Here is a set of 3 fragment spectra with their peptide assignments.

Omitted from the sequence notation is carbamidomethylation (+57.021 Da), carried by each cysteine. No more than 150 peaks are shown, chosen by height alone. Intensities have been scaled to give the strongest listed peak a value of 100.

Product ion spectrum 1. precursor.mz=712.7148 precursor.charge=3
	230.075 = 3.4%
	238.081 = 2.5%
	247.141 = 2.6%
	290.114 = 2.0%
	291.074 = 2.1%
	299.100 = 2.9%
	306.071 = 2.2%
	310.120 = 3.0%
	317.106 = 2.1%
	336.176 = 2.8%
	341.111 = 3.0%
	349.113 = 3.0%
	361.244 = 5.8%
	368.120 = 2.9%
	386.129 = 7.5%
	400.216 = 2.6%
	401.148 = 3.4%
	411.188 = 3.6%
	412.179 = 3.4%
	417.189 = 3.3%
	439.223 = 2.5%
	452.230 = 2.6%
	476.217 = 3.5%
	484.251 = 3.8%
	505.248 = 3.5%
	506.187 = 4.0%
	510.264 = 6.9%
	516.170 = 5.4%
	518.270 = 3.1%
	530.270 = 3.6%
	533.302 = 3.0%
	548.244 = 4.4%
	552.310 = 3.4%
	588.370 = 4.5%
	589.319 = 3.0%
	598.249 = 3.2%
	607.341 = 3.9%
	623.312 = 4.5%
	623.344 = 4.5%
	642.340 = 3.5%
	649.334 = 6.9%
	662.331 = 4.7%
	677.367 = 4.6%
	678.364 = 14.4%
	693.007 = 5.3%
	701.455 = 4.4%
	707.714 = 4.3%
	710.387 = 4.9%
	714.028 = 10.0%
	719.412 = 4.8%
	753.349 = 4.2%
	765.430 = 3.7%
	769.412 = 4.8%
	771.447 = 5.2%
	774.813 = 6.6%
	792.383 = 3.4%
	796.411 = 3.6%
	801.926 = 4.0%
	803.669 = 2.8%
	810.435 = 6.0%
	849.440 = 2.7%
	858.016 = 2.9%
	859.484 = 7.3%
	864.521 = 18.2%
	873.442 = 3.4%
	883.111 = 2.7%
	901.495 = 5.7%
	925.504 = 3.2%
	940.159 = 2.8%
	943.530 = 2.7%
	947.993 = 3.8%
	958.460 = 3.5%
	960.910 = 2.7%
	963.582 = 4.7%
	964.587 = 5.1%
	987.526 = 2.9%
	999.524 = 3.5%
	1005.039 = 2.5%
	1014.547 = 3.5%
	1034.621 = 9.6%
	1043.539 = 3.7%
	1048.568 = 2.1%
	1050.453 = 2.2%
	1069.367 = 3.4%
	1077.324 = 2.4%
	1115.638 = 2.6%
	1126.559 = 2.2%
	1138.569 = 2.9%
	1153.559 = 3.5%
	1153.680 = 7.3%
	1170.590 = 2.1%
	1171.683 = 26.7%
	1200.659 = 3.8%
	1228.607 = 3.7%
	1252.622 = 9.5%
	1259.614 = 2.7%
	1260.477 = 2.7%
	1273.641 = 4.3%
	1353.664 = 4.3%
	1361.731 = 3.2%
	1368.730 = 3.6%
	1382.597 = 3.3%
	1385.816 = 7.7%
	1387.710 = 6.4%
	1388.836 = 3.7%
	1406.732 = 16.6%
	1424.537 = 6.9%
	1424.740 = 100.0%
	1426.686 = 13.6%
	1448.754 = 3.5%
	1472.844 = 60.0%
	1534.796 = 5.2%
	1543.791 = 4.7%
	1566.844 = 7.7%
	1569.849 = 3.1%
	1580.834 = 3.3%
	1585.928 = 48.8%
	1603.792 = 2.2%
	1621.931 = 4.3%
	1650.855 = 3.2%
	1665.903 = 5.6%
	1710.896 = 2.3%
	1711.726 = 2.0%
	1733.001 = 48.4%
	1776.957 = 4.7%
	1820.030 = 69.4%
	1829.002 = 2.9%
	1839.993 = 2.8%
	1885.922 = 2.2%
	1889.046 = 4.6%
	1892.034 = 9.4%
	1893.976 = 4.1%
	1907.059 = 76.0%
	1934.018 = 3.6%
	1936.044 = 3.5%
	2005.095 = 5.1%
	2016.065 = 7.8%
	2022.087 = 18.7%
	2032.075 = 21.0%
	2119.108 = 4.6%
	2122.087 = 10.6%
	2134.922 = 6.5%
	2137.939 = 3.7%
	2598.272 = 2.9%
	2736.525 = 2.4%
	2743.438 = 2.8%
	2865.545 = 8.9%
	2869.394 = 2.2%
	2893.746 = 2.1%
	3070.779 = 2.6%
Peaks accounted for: 361.244 -> y3 +LTK; 588.370 -> y5 +QV; 701.455 -> y6 +L; 864.521 -> y7 +Y; 963.582 -> y8 +V; 1034.621 -> y9 +A; 1171.683 -> y10 +H; 1385.816 -> y12 +TL; 1472.844 -> y13 +S; 1585.928 -> y14 +L; 1733.001 -> y15 +F; 1820.030 -> y16 +S; 1907.059 -> y17 +S; 2022.087 -> y18 +D; 230.075 -> b2 +ND; 317.106 -> b3 +S; 1153.680 -> y10-H2O; 1889.046 -> y17-H2O; 299.100 -> b3-H2O; 386.129 -> b4-H2O; 964.587 -> y8 iso1
Candidate sequences:
- NDSSFLSTLHAVYLQVLTK 0.99
Mods: none
Calculated mass: 2135.1263 Da
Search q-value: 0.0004
Source protein: mRNA-decapping enzyme 1A (Dcp1a, Q91YD3)
Organism: Mus musculus
Order not fixed by the main ion series: T8-L9, Q15-V16, L17-K19

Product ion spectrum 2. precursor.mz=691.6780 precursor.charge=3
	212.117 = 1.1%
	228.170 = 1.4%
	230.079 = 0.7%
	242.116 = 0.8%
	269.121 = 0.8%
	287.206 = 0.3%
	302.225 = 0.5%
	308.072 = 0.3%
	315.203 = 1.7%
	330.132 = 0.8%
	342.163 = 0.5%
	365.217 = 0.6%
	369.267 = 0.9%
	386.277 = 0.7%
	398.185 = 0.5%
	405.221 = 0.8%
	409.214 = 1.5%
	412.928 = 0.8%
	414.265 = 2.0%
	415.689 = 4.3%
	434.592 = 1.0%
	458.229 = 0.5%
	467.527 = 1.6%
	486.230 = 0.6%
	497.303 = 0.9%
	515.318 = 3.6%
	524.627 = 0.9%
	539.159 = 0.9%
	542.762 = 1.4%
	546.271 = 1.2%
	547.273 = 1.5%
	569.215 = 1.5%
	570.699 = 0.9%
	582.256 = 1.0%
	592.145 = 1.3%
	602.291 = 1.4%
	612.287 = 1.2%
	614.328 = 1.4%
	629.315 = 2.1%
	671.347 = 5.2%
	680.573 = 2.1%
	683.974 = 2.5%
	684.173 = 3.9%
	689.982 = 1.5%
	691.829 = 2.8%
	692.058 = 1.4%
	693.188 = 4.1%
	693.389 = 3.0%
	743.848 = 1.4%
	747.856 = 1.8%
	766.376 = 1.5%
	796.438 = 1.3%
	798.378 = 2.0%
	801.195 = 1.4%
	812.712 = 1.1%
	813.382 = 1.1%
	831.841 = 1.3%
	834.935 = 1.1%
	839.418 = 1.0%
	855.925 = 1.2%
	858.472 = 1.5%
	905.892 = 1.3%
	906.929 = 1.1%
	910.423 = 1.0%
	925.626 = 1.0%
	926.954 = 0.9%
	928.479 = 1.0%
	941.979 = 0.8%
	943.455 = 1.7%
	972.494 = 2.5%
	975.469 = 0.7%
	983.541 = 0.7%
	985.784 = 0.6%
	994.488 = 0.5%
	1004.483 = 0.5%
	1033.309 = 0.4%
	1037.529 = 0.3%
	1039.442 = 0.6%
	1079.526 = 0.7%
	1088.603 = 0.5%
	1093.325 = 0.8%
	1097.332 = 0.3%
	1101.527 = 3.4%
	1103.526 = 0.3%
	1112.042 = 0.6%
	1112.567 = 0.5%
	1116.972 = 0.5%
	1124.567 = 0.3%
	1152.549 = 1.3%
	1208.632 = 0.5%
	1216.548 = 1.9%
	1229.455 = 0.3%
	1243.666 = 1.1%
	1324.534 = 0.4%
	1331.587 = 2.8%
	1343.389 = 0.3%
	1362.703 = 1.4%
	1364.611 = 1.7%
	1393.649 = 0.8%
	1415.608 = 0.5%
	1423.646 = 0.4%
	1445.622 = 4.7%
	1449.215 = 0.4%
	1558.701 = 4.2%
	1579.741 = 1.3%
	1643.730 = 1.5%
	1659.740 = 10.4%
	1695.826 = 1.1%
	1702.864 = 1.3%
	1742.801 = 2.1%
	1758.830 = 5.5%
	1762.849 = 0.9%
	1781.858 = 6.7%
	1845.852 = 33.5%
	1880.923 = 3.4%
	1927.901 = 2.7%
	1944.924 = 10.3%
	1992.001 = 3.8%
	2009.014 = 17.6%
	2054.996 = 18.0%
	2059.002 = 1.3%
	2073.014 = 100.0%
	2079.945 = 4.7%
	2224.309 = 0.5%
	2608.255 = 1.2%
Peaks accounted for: 409.214 -> y3 +FSR; 546.271 -> y4 +H; 415.689 -> y6++ +HM[Oxidation]; 943.455 -> y7 +L; 1101.527 -> y9 +GT; 1216.548 -> y10 +D; 1331.587 -> y11 +D; 1445.622 -> y12 +N; 1558.701 -> y13 +I; 1659.740 -> y14 +T; 1758.830 -> y15 +V; 1845.852 -> y16 +S; 1944.924 -> y17 +V; 228.170 -> b2 +KV; 315.203 -> b3 +S; 414.265 -> b4 +V; 515.318 -> b5 +T; 972.494 -> b9; 1243.666 -> b12 +GTL; 629.315 -> y5-CH4SO; 766.376 -> y6-CH4SO; 1037.529 -> y9-CH4SO; 542.762 -> y9-NH3++; 1152.549 -> y10-CH4SO; 1781.858 -> y16-CH4SO; 1927.901 -> y17-NH3; 497.303 -> b5-H2O; 1112.567 -> b11-H2O; 1362.703 -> b13-H2O; 1880.923 -> b17-H2O; 287.206 -> a3; 386.277 -> a4; 2073.014 -> p; 398.185 -> internal LHM[Oxidation]
Candidate sequences:
- KVSVTINDDGTLHM[Oxidation]HFSR 0.99
Mods: oxidation on M14
Calculated mass: 2072.0109 Da
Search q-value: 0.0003
Source protein: RNA-binding protein NOB1 (Nob1, Q8BW10)
Organism: Mus musculus
Order not fixed by the main ion series: G10-T11, H13-M14, F16-R18

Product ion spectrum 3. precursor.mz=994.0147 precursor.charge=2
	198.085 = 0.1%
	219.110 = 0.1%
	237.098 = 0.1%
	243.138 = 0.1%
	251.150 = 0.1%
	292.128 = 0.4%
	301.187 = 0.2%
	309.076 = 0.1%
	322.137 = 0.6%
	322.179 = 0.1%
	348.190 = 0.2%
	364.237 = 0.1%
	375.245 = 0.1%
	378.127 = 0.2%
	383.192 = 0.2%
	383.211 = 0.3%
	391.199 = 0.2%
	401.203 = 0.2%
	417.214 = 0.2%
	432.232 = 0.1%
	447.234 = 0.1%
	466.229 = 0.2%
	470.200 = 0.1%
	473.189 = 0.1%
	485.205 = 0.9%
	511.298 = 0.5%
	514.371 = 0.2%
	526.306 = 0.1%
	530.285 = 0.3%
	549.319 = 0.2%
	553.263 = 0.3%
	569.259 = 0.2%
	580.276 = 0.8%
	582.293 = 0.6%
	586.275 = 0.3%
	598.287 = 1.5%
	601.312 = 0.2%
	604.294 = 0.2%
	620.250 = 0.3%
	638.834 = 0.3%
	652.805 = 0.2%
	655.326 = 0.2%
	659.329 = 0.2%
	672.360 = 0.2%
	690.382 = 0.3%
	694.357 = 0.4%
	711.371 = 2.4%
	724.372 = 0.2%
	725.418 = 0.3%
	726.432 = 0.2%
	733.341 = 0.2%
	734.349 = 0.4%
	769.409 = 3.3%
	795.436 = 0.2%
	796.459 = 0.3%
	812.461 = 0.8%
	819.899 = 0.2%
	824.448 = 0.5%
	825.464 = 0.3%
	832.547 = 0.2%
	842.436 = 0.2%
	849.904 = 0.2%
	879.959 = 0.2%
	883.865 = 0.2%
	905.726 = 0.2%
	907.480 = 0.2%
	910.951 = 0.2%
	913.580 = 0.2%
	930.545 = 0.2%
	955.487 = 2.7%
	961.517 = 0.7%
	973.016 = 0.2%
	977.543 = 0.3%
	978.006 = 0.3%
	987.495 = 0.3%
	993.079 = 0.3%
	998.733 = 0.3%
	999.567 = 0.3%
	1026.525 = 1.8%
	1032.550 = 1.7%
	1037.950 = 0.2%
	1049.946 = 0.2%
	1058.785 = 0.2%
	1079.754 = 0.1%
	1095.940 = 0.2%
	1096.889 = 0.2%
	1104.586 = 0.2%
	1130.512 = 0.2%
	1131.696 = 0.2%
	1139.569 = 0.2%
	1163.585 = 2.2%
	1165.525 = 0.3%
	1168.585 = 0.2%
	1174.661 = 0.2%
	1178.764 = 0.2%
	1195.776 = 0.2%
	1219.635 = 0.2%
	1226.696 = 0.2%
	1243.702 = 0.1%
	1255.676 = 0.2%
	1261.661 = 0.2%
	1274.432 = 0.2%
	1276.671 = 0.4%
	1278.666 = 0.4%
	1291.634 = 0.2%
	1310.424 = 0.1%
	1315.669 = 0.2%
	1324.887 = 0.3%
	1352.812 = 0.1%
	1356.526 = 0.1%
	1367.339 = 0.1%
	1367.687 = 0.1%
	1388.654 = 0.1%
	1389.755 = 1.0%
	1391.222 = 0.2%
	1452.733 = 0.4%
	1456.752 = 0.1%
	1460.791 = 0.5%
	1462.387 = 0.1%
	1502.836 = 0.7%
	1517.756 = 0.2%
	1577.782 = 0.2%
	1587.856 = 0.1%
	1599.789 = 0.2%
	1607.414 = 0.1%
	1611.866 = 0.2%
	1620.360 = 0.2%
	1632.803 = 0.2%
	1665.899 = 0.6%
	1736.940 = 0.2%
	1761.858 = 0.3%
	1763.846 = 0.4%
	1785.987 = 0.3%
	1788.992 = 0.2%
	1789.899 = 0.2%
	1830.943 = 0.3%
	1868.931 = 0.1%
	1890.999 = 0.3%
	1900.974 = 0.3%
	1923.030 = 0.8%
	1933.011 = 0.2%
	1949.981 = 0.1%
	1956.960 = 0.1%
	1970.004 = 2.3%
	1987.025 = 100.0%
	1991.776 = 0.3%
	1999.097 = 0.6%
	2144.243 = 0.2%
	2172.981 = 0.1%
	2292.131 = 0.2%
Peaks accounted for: 383.211 -> y3 +HAR; 530.285 -> y4 +F; 672.360 -> y6 +AA; 769.409 -> y7 +P; 955.487 -> y8 +W; 1026.525 -> y9 +A; 1163.585 -> y10 +H; 582.293 -> y10++; 1276.671 -> y11 +L; 638.834 -> y11++; 1389.755 -> y12 +L; 1502.836 -> y13 +L; 1665.899 -> y14 +Y; 1736.940 -> y15 +A; 322.137 -> b3 +SYA; 485.205 -> b4 +Y; 598.287 -> b5 +L; 711.371 -> b6 +L; 824.448 -> b7 +L; 961.517 -> b8 +H; 1032.550 -> b9 +A; 655.326 -> y6-NH3; 580.276 -> b5-H2O; 796.459 -> a7; 1987.025 -> p
Candidate sequences:
- SYAYLLLHAWPAAFHAR 0.90
Mods: none
Calculated mass: 1986.0264 Da
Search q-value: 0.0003
Source protein: Alpha-1,2-mannosyltransferase ALG9 (Alg9, Q8VDI9)
Organism: Mus musculus
Order not fixed by the main ion series: S1-Y2, H15-R17

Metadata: Material from Mus musculus was analysed. Protease used: trypsin. Recorded on timsTOF Pro. Note that fragments of known charge are reported as if singly charged.